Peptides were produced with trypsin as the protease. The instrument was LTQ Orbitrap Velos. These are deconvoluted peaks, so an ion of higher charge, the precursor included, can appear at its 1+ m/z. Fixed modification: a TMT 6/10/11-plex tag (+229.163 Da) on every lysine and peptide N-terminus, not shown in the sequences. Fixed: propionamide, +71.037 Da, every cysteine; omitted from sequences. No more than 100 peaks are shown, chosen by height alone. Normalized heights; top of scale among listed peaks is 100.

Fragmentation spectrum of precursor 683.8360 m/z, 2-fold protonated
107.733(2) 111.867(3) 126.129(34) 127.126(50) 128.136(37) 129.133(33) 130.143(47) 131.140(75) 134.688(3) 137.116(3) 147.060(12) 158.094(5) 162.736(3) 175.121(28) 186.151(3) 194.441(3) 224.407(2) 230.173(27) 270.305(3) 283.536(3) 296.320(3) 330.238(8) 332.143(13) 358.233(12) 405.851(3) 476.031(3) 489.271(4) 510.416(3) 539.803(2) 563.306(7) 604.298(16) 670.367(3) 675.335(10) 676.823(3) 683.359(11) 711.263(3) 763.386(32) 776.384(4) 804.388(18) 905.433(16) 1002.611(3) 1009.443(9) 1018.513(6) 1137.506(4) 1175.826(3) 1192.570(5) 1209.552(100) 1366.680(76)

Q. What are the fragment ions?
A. 126.129: tag reporter, 127.126: tag reporter, 128.136: tag reporter, 129.133: tag reporter, 130.143: tag reporter, 131.140: tag reporter, 158.094: y1-NH3, 175.121: y1, 230.173: intact tag, 330.238: a1, 332.143: y2-NH3, 358.233: b1, 489.271: b2, 563.306: y4, 604.298: b3, 675.335: b4, 763.386: y6, 776.384: a5, 804.388: b5, 905.433: b6, 1009.443: y8, 1018.513: b7, 1192.570: b8, 1366.680: p

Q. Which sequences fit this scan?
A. QMDAETLCR
P(correct): 99%

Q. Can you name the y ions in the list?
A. y1, y4, y6 and y8.

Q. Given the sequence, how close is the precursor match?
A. The theoretical m/z is 683.8365, which gives an error of -0.7 ppm.

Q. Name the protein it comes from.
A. High affinity cAMP-specific and IBMX-insensitive 3',5'-cyclic phosphodiesterase 8A (Pde8a, O88502), residues 133 to 141.

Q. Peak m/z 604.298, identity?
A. m/z 604.298, ion b3, the first 3 residues (QMD), charge 1+.